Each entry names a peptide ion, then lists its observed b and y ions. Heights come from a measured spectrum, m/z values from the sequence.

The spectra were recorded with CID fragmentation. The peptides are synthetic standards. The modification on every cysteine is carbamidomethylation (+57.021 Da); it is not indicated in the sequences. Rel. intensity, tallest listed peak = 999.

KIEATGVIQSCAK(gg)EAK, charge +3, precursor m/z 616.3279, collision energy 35
186.118	30	b3++
218.150	130	y2
242.186	100	b2
300.671	20	b6++
330.687	30	y5++
347.193	100	y3
350.205	30	b7++
371.229	50	b3
406.747	100	b8++
410.703	100	y6++
442.266	60	b4
454.219	270	y7++
470.777	80	b9++
514.293	160	b10++
518.248	170	y8++
543.314	90	b5
574.790	240	y9++
589.330	270	y4
594.308	80	b11++
600.335	130	b6
629.827	20	b12++
652.835	60	y11++
660.367	290	y5
699.404	999	b7
703.359	90	y12++
738.877	90	y13++
750.896	160	b13++
803.399	400	y14++
812.488	470	b8
815.417	410	b14++
820.398	350	y6
850.935	310	b15++
859.941	569	y15++
907.430	719	y7
940.546	160	b9
1027.578	40	b10
1035.489	220	y8
1148.573	40	y9
1187.609	20	b11
1258.646	30	b12

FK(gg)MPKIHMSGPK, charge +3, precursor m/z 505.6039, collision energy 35
147.113	10	y1
244.166	40	y2
260.133	10	y5++
261.131	30	b3++
301.187	30	y3
328.663	270	y6++
373.705	50	b5++
385.205	280	y7++
388.219	50	y4
390.214	170	b2
430.247	100	b6++
449.252	170	y8++
497.779	250	y9++
498.776	549	b7++
519.260	150	y5
521.254	210	b3
563.299	999	y10++
564.296	150	b8++
607.812	60	b9++
618.307	40	b4
636.323	190	b10++
656.318	490	y6
684.368	180	y11++
684.849	200	b11++
746.402	70	b5
769.403	90	y7
859.486	40	b6
897.497	20	y8
994.550	30	y9
996.545	10	b7

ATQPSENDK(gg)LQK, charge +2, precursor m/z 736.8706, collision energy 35
275.171	20	y2
301.151	30	b3
388.255	30	y3
538.273	20	y8++
543.247	40	b9++
586.799	869	y9++
614.278	40	b6
630.393	130	y4
650.828	110	y10++
663.818	20	b11++
701.352	40	y11++
728.321	230	b7
745.420	40	y5
843.348	40	b8
859.463	110	y6
988.506	40	y7
1075.538	60	y8
1085.486	30	b9
1172.591	999	y9
1198.570	40	b10
1326.628	40	b11

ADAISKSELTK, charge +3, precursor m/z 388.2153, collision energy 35
187.071	200	b2
258.108	70	b3
289.163	10	y5++
293.663	20	b6++
353.211	140	y6++
361.245	40	y3
371.193	40	b4
396.727	729	y7++
453.269	240	y8++
488.787	999	y9++
490.287	10	y4
508.767	10	b10++
546.301	300	y10++
577.319	50	y5

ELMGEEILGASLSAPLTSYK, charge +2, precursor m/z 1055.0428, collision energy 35
310.176	10	y2
397.208	90	y3
431.196	20	b4
498.256	100	y4
560.238	40	b5
569.311	10	y11++
597.822	20	y12++
611.340	20	y5
654.364	10	y13++
689.281	60	b6
708.393	999	y6
710.906	70	y14++
775.427	20	y15++
779.430	769	y7
802.365	200	b7
839.949	20	y16++
866.462	849	y8
868.459	110	y17++
915.449	330	b8
933.979	60	y18++
972.471	150	b9
979.546	400	y9
990.522	40	y19++
1043.508	430	b10
1066.578	589	y10
1130.540	180	b11
1137.615	290	y11
1194.636	979	y12
1243.624	100	b12
1307.721	450	y13
1330.656	270	b13
1401.693	140	b14
1420.805	90	y14
1549.847	50	y15
1678.890	10	y16
1712.878	20	b17
1735.911	10	y17
1799.910	10	b18

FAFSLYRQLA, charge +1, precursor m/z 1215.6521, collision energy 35
453.213	10	b4
487.299	50	y4
566.297	60	b5
650.362	100	y5
729.361	70	b6
763.446	80	y6
850.478	120	y7
885.462	999	b7
997.547	100	y8
1013.520	320	b8
1068.584	50	y9
1126.604	460	b9

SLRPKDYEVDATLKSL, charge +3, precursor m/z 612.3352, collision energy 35
201.123	50	b2
219.134	80	y2
230.660	10	y4++
347.229	70	y3
349.203	40	b6++
357.224	240	b3
423.750	20	y8++
430.735	80	b7++
454.277	30	b4
460.313	60	y4
495.256	200	b8++
544.790	240	b9++
561.361	130	y5
569.803	80	y10++
582.372	110	b5
602.304	200	b10++
627.317	20	y11++
632.398	150	y6
637.822	110	b11++
688.346	200	b12++
691.364	30	y12++
697.399	140	b6
739.891	20	y13++
744.888	609	b13++
747.425	330	y7
808.936	999	b14++
817.941	20	y14++
846.493	170	y8
852.452	120	b15++
860.462	60	b7
975.536	30	y9
989.505	50	b8
1088.573	30	b9
1203.600	20	b10

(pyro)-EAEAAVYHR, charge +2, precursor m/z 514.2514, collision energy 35
175.119	130	y1
183.076	50	b2
287.658	40	y4++
312.178	400	y2
323.177	40	y5++
383.156	629	b4
423.217	60	y7++
427.196	80	b8++
454.193	629	b5
458.735	40	y8++
475.241	999	y3
553.262	150	b6
574.310	529	y4
645.347	330	y5
716.384	80	y6
845.426	10	y7
853.384	110	b8